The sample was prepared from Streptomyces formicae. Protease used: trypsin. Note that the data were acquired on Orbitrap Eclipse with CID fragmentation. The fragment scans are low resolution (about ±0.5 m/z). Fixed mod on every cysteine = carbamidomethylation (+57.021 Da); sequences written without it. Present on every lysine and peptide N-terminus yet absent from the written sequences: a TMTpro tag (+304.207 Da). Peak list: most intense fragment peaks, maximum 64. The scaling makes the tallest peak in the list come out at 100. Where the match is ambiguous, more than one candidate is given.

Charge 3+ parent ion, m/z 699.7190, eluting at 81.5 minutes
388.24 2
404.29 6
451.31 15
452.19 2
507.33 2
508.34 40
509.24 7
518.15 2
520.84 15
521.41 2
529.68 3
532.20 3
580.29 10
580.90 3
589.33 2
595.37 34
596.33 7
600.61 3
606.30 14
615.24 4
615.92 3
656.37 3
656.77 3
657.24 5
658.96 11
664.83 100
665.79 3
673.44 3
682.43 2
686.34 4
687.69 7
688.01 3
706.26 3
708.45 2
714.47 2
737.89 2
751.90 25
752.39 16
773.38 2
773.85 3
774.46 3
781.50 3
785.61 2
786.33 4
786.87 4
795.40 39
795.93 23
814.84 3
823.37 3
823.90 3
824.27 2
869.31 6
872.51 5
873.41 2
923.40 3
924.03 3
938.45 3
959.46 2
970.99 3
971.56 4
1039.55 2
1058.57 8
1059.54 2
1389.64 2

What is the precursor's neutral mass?
Neutral mass = 3 × (m/z − 1.00728) = 2096.135 Da.

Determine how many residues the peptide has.
Its length is 14 residues.

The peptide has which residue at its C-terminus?
K (lysine).

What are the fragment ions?
451.31 (y1 +K); 508.34 (y2 +G); 595.37 (y3 +S); 708.45 (y4 +L); 938.45 (y6 +DD); 1039.55 (y7 +T); 404.29 (b1 +V); 589.33 (b3 +QG); 872.51 (b5 +PW); 959.46 (b6 +S); 1058.57 (b7 +V); 580.29 (b8^2 +T); 1389.64 (b10 +DD); 751.90 (b11^2 +L); 795.40 (b12^2 +S); 823.90 (b13^2 +G); 452.19 (y1 isotope); 509.24 (y2 isotope); 596.33 (y3 isotope); 873.41 (b5 isotope); 1059.54 (b7 isotope)

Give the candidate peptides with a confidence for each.
VQGPWSVTDDLSGK
Conf.: near certain

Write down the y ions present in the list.
y1, y2, y3, y4, y6 and y7.

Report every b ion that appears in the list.
b1, b3, b5, b6, b7, b8, b10, b11, b12 and b13.